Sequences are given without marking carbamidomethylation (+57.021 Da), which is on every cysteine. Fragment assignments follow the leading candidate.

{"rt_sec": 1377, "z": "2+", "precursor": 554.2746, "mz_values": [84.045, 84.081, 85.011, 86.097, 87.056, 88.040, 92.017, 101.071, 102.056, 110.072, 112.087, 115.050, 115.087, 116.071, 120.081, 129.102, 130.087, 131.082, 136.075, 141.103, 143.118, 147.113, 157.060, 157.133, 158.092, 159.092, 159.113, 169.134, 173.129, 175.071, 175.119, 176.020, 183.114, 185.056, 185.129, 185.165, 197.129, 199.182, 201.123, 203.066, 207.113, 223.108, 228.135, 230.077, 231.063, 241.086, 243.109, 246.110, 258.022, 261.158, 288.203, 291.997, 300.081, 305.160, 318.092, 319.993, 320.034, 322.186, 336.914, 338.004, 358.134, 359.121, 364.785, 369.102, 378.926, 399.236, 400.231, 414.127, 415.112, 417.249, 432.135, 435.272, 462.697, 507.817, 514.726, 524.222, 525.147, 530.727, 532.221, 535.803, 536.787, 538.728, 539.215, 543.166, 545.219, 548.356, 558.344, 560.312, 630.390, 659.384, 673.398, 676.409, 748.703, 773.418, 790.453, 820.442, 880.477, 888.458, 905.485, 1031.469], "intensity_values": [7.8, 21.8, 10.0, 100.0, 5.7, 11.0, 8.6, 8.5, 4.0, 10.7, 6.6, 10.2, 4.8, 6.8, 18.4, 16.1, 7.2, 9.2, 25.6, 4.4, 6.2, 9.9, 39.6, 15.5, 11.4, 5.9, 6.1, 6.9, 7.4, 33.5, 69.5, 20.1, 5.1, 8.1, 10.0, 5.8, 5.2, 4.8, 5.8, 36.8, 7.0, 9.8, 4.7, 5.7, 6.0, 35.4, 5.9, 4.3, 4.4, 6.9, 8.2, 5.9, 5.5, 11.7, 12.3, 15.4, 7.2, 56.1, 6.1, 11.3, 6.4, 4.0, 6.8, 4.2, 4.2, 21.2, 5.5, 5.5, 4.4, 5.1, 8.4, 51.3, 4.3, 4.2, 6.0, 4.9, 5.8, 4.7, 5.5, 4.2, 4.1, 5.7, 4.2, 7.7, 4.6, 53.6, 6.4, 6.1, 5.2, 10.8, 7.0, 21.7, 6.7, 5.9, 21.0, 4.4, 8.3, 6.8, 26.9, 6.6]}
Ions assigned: 84.045 is immonium Q-NH3, 86.097 is immonium L/I, 87.056 is immonium N, 88.040 is immonium D, 101.071 is immonium Q, 112.087 is immonium R-NH3, 120.081 is immonium F, 158.092 is y1-NH3, 175.071 is a2, 175.119 is y1, 185.056 is b2-H2O, 203.066 is b2, 230.077 is int DN, 243.109 is int NQ, 261.158 is int LF, 300.081 is b3-H2O, 305.160 is y2-NH3, 318.092 is b3, 322.186 is y2, 358.134 is int DNQ, 414.127 is b4-H2O, 415.112 is b4-NH3, 432.135 is b4, 435.272 is y3, 543.166 is b5-NH3, 548.356 is y4, 659.384 is y5-NH3, 676.409 is y5, 790.453 is y6, 888.458 is y7-NH3, 905.485 is y7
Best hit: SDDNQLLFR - very high, 99%
Modifications: none
Formula: C47H74N14O17
Monoisotopic mass: 1106.5356 Da
Share of listed intensity explained: 52%
Cleavages seen: 7 of 8
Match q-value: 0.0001
Source protein: Endoplasmic reticulum transmembrane helix translocase (SPF1, P39986)
Protein positions: 727-735

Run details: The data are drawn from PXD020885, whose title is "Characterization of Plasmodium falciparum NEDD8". The sample originates from Saccharomyces cerevisiae. Conditions of this sample: strain: BY4741; material: anti-HA immunoprecipitate of cell lysate; genotype: wild type; treatment: anti-HA immunoprecipitation; medium: YPD; extract: in-gel tryptic digest. Digested with trypsin. Spectra were recorded on Q Exactive HF using HCD fragmentation.